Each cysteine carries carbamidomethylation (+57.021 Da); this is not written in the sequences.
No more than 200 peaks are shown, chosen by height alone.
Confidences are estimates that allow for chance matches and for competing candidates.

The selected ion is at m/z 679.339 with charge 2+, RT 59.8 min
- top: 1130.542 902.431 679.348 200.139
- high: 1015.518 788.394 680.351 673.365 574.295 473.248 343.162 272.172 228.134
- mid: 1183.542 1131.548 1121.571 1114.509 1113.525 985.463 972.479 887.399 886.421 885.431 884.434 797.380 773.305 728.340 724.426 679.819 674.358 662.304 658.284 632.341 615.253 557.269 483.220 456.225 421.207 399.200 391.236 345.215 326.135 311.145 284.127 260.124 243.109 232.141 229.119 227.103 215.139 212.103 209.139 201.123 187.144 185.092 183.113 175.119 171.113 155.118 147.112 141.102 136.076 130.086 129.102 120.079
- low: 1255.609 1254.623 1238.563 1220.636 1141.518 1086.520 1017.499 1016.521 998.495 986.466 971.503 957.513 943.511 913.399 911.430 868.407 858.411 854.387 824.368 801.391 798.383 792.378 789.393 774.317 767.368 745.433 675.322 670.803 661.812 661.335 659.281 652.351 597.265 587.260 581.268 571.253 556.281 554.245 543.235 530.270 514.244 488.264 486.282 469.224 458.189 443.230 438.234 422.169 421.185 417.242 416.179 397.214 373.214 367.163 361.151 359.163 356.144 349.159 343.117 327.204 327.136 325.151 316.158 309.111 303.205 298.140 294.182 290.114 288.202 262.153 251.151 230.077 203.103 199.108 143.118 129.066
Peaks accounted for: 175.119 y1 | 262.153 y2 | 473.248 y4 | 574.295 y5 | 673.365 y6 | 788.394 y7 | 902.431 y8 | 1015.518 y9 | 1130.542 y10 | 228.134 b2 | 343.162 b3 | 885.431 b8 | 359.163 y3-NH3 | 456.225 y4-NH3 | 556.281 y5-H2O | 557.269 y5-NH3 | 884.434 y8-H2O | 998.495 y9-NH3 | 1113.525 y10-NH3 | 325.151 b3-H2O | 326.135 b3-NH3 | 438.234 b4-H2O | 767.368 b7-NH3 | 868.407 b8-NH3 | 200.139 a2 | 171.113 internal TP-CO | 183.113 internal VT-H2O | 199.108 internal TP | 201.123 internal VT | 212.103 internal PN | 229.119 internal ID | 230.077 internal ND | 458.189 internal DIND | 327.136 b3-NH3 13C | 789.393 y7 13C | 1016.521 y9 13C | 1131.548 y10 13C
Proposed sequence: NIDINDVTPNSR, almost certain
Elemental formula: C55H92N18O22
Intensity explained: 50%
Bond coverage: 9 of 11
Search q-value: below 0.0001
Protein: AAA+ ATPase domain-containing protein (g.35211, A0A1B6G6H5)
Location: 69-80
Neutral mass: 1356.663 Da
Order taken from the database: N1-I2, P9-N10

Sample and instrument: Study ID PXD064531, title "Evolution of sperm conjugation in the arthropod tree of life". Sample conditions: organism: Cuerna striata; material: spermatostyles (pooled from several males); extract: SDS-PAGE gel slice, in-gel tryptic digest; fraction: gel slice 2. Enzymatic digestion was performed using trypsin. The data come from Orbitrap Fusion Lumos.